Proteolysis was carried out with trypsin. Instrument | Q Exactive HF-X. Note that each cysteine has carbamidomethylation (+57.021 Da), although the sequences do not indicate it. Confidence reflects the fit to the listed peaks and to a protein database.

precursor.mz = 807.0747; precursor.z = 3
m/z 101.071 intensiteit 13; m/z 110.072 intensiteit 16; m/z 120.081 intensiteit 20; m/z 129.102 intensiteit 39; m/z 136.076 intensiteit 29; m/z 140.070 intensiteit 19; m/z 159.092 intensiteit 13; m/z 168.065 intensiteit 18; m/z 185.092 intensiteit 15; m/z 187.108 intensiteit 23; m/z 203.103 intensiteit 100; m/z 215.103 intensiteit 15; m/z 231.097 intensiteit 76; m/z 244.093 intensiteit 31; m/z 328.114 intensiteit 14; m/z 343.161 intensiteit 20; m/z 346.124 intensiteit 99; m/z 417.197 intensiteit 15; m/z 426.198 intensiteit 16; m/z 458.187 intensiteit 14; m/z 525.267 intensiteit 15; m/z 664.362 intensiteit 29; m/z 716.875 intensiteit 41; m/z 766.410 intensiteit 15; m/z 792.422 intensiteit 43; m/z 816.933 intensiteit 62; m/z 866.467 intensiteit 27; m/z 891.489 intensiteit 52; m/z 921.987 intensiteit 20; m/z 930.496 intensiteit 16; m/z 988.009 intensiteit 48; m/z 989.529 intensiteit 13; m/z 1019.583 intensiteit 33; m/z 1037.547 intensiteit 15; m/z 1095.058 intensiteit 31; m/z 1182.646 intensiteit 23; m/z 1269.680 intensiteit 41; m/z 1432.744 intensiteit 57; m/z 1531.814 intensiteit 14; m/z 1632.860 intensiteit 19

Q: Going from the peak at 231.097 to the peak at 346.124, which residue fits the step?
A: A residue mass of 115.027, that of aspartate (D), matches the observed gap of 115.027.

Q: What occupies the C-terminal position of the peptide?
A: Arginine, i.e. R.

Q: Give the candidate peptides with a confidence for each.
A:
- TEDVDQVTVYSYKVQSTITSR - 99%

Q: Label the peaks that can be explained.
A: [(101.071, "imm Q"), (136.076, "imm Y"), (187.108, "int. DV-CO"), (203.103, "a2"), (215.103, "int. DV"), (231.097, "b2"), (244.093, "int. DQ"), (328.114, "b3-H2O"), (343.161, "int. VDQ"), (346.124, "b3"), (458.187, "int. DVDQ"), (664.362, "y6"), (716.875, "y12++"), (766.410, "y13++"), (792.422, "y7"), (816.933, "y14++"), (866.467, "y15++"), (891.489, "y8"), (921.987, "y16-NH3++"), (930.496, "y16++"), (988.009, "y17++"), (1019.583, "y9"), (1037.547, "y18++"), (1095.058, "y19++"), (1182.646, "y10"), (1269.680, "y11"), (1432.744, "y12"), (1531.814, "y13"), (1632.860, "y14")]

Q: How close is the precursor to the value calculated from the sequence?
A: +4.5 ppm, based on a calculated m/z of 807.0711.

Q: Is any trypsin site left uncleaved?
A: The chain stayed uncut after K13, which makes 1.

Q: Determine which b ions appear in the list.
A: b2 and b3.